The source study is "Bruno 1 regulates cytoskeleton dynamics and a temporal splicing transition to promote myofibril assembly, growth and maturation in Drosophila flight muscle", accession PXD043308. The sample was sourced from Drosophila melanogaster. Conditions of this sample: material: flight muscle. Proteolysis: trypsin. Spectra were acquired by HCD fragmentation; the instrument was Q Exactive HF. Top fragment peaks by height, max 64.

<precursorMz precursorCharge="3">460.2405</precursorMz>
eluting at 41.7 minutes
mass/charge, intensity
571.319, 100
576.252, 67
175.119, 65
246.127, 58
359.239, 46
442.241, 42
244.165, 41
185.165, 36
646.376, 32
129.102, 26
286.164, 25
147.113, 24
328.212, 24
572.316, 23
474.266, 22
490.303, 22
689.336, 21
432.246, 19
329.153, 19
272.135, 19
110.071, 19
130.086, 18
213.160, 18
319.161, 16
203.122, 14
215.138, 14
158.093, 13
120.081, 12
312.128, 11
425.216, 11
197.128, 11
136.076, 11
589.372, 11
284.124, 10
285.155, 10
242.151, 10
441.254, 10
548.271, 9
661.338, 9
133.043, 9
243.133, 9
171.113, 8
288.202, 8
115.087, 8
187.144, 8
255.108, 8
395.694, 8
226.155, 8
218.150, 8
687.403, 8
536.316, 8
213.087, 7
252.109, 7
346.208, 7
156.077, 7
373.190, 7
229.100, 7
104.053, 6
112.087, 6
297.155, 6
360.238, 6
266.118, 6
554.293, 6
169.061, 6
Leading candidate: EGGVHNLTPDALR, good
Molecular formula: C58H95N19O20
Theoretical neutral mass: 1377.7001 Da
Mass error: -0.3 ppm
Intensity explained: 37%
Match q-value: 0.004
Precursor neutral mass: 1377.700 Da
Stretches of unproven order: E1-T8
Peak assignments:
immonium H	110.07
immonium R-NH3	112.09
y1-NH3	158.09
b2-H2O	169.06
y1	175.12
int. PDA	284.12
y5(2+)	286.16
y2	288.20
y3	359.24
b8-H2O(2+)	395.69
y4	474.27
y5-NH3	554.29
y5	571.32
b6-H2O	576.25
b7-H2O	689.34